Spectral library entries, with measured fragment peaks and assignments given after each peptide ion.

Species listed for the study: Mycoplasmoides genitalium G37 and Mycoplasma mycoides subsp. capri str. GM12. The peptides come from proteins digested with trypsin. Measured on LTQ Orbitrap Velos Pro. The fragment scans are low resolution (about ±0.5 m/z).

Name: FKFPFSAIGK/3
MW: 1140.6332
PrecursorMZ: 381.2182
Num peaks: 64
120.02 8
128.99 5
186.11 3 y2-H2O
194.68 3 y4^2+
204.15 6 y2
231.11 2
238.13 14 y5^2+
246.80 7
276.13 13 b2
277.25 2
311.95 4
317.21 24 y3
318.27 3
319.34 2
320.31 79
321.34 6
334.25 35 b5^2+
335.21 4
351.38 10 y7-H2O^2+
352.19 3
353.23 7
355.17 3
360.63 3
362.17 2
363.81 25
364.83 2
368.96 10 b6-H2O^2+
369.71 3
375.30 2
388.24 24 y4
389.37 4 y4 13C
390.39 6
399.33 3
404.31 13 b7-H2O^2+
413.45 13 b7^2+
423.21 3 b3
424.86 46 y8-H2O^2+
425.80 5
429.86 2
433.90 23 y8^2+
457.20 3
460.88 2
469.97 9 b8^2+
475.34 100 y5
477.36 2
486.94 4
489.00 16 y9-H2O^2+
497.76 8 y9^2+
498.59 9 b9^2+
503.29 2
520.33 12 b4
521.33 2 b4 13C
570.34 2
571.36 2
589.49 2
604.48 4
607.37 7
608.39 2
622.48 4 y6
667.46 14 b5
668.52 5 b5 13C
678.44 2
701.52 3
754.54 2 b6
Confidence: confident, 99%

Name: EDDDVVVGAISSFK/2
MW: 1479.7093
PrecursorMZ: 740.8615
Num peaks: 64
457.09 15 b4-H2O
468.17 16
468.26 23 y4
468.34 16
556.09 14
556.18 24 b5-H2O
556.26 23
556.34 13
574.18 19
574.26 23 b5
574.34 14
581.26 13
581.34 16 y5
652.43 15 y6
655.18 15
655.26 27 b6-H2O
655.34 27
655.43 14
673.18 14
673.26 24
673.34 25 b6
673.43 16
705.35 19
705.43 20
709.26 36
709.35 75
709.43 100 y7
709.51 86
709.60 46
728.76 17
772.26 15
772.35 21
772.43 21 b7
772.51 15
808.35 40
808.43 69
808.51 72 y8
808.60 46
808.68 18
907.43 43
907.52 69
907.60 71 y9
907.68 44
907.77 22
1013.52 16 b10
1013.60 13
1100.61 14 b11
1455.51 21
1455.68 49
1455.85 49
1456.01 31
1456.18 29
1456.35 40
1615.52 25
1813.69 32
1975.19 55
1975.36 25
1975.86 30
1976.03 59
2025.86 18
2027.03 14
2027.20 14
2063.03 14
2063.20 15
Confidence: confident, 99%

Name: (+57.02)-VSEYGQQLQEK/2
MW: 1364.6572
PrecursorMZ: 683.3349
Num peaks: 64
244.07 9
258.13 5
274.24 7
276.25 9 y2
289.15 9
355.19 21
373.28 15 b3
386.28 9 y3-H2O
387.41 9 y6^2+ or y3-NH3
404.30 25 y3
411.25 7
497.67 5 y8^2+
508.36 7 a4
517.40 22 y4
518.43 7
536.38 27 b4
537.35 6 b4 13C
562.05 10 y9^2+
569.09 6
593.38 5 b5
628.77 5
645.42 28 y5
646.50 6 y5 13C
649.44 10
651.81 14
652.60 13
661.14 11
662.27 9
664.57 10
665.67 33
666.52 20
673.54 7
674.77 12 precursor-H2O^2+
675.42 5
715.57 5
721.47 18 b6
773.63 13 y6
813.68 7 y7-NH3
830.61 100 y7
831.58 34 y7 13C
832.64 10
849.46 25 b7
850.56 8 b7 13C
962.61 59 b8
963.71 23 b8 13C
976.70 7 y8-NH3
993.66 70 y8
994.71 40 y8 13C
1078.76 30
1079.67 14
1090.73 23 b9
1091.73 7 b9 13C
1105.66 9 y9-NH3
1106.85 7 y9-NH3 13C
1122.81 79 y9
1123.75 35 y9 13C
1124.67 5
1192.83 12
1203.69 5
1209.78 17 y10
1210.85 13 y10 13C
1219.87 22
1220.80 16
1236.81 6
Confidence: probable, 90%